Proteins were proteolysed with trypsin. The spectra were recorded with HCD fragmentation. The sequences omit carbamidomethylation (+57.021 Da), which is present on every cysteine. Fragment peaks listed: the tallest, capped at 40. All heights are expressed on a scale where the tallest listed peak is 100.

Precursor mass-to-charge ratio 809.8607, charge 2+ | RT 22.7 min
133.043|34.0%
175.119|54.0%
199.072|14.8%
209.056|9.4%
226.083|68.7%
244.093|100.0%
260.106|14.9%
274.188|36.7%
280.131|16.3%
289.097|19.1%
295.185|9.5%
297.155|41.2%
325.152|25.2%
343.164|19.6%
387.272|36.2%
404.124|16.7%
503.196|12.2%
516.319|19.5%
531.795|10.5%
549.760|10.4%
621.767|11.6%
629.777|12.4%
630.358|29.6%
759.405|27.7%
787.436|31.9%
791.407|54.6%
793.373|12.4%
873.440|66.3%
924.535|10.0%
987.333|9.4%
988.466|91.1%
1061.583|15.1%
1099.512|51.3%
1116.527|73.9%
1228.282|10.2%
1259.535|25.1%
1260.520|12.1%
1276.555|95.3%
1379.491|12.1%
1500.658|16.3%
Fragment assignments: 244.09 b2, 1276.56 y10, 988.47 y8, 1116.53 y9, 226.08 b2-H2O, 873.44 y7, 175.12 y1, 1099.51 y9-NH3, 274.19 y2, 387.27 y3, 133.04 C(cam) immonium, 630.36 y5, 759.41 y6, 325.15 b3-H2O, 1259.54 y10-NH3, 343.16 b3, 516.32 y4, 289.10 CQ internal, 404.12 CQD internal, 260.11 VC internal, 629.78 y10-H2O(2+), 503.20 b4, 549.76 y9-H2O(2+)
Match: ENVCQDNENEIVR (99%)
Molecular formula: C63H103N21O27S
Monoisotopic mass: 1617.7053 Da
Mass error: +1.0 ppm
Matched intensity: 76%
Cleavages seen: 11 of 12
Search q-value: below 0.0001